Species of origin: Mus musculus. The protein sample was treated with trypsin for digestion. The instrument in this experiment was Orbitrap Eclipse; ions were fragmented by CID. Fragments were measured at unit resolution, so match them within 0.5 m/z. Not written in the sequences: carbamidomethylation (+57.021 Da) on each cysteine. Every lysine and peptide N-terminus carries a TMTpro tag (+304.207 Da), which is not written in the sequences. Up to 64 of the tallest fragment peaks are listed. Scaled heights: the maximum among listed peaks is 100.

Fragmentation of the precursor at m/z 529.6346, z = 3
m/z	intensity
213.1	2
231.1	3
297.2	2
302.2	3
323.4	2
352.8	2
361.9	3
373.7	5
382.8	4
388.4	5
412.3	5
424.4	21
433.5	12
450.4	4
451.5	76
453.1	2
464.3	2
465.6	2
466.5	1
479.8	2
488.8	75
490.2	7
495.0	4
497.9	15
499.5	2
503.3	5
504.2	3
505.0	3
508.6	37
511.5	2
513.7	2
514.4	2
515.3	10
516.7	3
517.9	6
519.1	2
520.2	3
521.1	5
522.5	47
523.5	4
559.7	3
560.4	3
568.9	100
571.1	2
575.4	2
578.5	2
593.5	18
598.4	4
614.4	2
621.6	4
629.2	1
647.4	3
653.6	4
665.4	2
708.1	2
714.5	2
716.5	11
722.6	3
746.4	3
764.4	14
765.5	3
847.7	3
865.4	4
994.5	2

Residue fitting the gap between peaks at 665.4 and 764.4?
The residue mass of valine (V) is 99.1, which matches the gap of 99.0.

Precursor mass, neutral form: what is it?
1585.882 Da = 3 × (m/z − 1.00728).

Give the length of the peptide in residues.
It contains 10 residues.

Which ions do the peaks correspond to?
451.5 [y1 +K] | 522.5 [y2 +A] | 593.5 [y3 +A] | 722.6 [y4 +E] | 412.3 [y5^2 +T] | 578.5 [b3 +EGS] | 665.4 [b4 +S] | 764.4 [b5 +V] | 382.8 [b5^2] | 865.4 [b6 +T] | 497.9 [b7^2 +E] | 568.9 [b9^2 +AA] | 647.4 [b4-18] | 424.4 [b6-18^2] | 488.8 [b7-18^2] | 433.5 [b6^2 or y1-18] | 523.5 [y2 13C] | 765.5 [b5 13C]

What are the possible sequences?
EGSSVTEAAK
Estimated probability: 0.99
Also possible: none close

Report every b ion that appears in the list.
b3, b4, b5, b6, b7 and b9.

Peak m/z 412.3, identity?
Ion: y5^2. m/z: 412.3. Corresponds to the last 5 residues (TEAAK), charge 2+.